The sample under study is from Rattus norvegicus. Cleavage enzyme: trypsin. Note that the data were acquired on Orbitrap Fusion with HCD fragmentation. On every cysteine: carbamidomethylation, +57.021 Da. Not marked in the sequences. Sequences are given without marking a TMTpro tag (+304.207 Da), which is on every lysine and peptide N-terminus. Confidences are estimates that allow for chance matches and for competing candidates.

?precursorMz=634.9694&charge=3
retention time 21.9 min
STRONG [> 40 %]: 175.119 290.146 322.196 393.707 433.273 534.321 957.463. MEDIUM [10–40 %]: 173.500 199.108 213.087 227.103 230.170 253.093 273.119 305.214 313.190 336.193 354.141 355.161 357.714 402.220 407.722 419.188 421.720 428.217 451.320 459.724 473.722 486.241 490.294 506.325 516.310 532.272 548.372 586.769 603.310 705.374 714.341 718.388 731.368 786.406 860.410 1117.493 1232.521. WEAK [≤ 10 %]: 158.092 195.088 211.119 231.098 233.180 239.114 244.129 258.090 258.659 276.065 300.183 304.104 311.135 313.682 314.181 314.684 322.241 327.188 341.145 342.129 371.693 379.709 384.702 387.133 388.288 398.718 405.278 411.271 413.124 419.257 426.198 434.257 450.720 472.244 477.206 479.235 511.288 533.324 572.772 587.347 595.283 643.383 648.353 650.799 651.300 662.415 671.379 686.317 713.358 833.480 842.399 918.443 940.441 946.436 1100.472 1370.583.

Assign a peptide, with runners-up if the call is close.
QTHDCPEQALEDR - firm

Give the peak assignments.
| m/z | ion |
|---|---|
| 158.09 | y1-NH3 |
| 175.12 | y1 |
| 199.11 | PE-CO internal |
| 211.12 | TH-CO internal |
| 227.10 | PE internal |
| 239.11 | TH internal |
| 253.09 | HD internal |
| 258.09 | CP internal |
| 273.12 | y2-NH3 |
| 276.07 | DC internal |
| 290.15 | y2 |
| 305.21 | cleaved tag |
| 327.19 | b3-H2O²⁺ |
| 336.19 | b3²⁺ |
| 354.14 | THD internal |
| 355.16 | PEQ internal |
| 384.70 | b4-H2O²⁺ |
| 387.13 | CPE internal |
| 393.71 | b4²⁺ |
| 405.28 | a1 |
| 413.12 | HDC internal |
| 419.19 | y3 |
| 426.20 | PEQA internal |
| 433.27 | b1 |
| 473.72 | b5²⁺ |
| 479.24 | y8²⁺ |
| 506.33 | a2 |
| 516.31 | b2-H2O |
| 532.27 | y4 |
| 534.32 | b2 |
| 586.77 | b7²⁺ |
| 603.31 | y5 |
| 643.38 | a3 |
| 650.80 | b8²⁺ |
| 651.30 | b8²⁺+i |
| 671.38 | b3 |
| 686.32 | b9²⁺ |
| 713.36 | y6-H2O |
| 714.34 | y6-NH3 |
| 731.37 | y6 |
| 786.41 | b4 |
| 842.40 | y7-H2O |
| 860.41 | y7 |
| 918.44 | a5 |
| 940.44 | y8-NH3 |
| 946.44 | b5 |
| 957.46 | y8 |
| 1100.47 | y9-NH3 |
| 1117.49 | y9 |
| 1232.52 | y10 |

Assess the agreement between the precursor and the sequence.
theoretical_mz=634.9694; error=+0.1 ppm.

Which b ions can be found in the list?
b1, b2, b3, b4, b5, b7, b8 and b9.